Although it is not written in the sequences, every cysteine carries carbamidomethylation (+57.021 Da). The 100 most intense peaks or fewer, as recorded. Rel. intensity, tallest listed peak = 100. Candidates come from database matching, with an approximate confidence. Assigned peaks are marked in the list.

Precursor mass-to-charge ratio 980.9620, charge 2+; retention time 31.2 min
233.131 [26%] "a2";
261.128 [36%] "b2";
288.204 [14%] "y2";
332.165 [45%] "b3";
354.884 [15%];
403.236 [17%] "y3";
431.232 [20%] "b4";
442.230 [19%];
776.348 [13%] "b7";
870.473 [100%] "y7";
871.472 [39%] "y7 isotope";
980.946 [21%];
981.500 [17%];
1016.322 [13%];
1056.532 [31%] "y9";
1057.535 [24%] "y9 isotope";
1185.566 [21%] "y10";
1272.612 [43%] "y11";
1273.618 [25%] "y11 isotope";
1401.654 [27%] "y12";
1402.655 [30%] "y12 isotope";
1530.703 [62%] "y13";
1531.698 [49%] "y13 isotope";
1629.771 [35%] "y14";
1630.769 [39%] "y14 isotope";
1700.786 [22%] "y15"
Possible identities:
1. M[+15.9949]IAVEESEGEPEQIDLR (confidence 99%)
Mods: oxidation on M1 | Theoretical neutral mass: 1959.9095 Da | Precursor error: -0.0 ppm | Explained intensity: 89% | Bond coverage: 10 of 16 | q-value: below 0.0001 | Taxon: Ferrimicrobium acidiphilum | Stretches of unproven order: M1-I2, G9-E10, P11-I14, L16-R17

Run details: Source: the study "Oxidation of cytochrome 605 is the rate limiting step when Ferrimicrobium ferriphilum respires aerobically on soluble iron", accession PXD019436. Sampled organism(s): Ferrimicrobium acidiphilum DSM 19497. Experimental condition: strain: DSM 19497; material: cells. Proteolysis was carried out with trypsin. Fragmentation by HCD; spectra measured on Orbitrap Fusion.